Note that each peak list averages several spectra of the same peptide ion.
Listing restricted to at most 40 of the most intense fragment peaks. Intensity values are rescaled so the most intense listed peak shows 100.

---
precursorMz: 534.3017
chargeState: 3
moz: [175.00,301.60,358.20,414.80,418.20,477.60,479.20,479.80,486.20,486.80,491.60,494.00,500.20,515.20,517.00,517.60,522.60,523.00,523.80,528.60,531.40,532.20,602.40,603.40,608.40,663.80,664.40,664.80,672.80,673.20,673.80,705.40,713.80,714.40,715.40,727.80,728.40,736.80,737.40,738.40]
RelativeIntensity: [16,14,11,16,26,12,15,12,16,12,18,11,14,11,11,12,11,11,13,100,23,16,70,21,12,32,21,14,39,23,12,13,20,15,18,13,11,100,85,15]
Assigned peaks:
175.00 y1
418.20 y3
531.40 y4
602.40 y5
715.40 y6
414.80 y7^2
479.20 y8^2
608.40 y10^2
672.80 y11^2
736.80 y12^2
515.20 b4
500.20 b8^2
713.80 b12^2
358.20 y6^2 or a3
528.60 prec-18^3
603.40 y5 M+1
Sequence: KKEEEELIALKDR
Estimated confidence: 99%
Modifications: none; Chemical formula: C69H121N19O24; Monoisotopic mass: 1599.8832 Da; Matched intensity: 55%; Cleavages seen: 11 of 12; Stretches of unproven order: K11-D12

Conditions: Sample from Danio rerio. How were the ions fragmented? By CID. Fragments were measured at unit resolution, so match them within 0.5 m/z.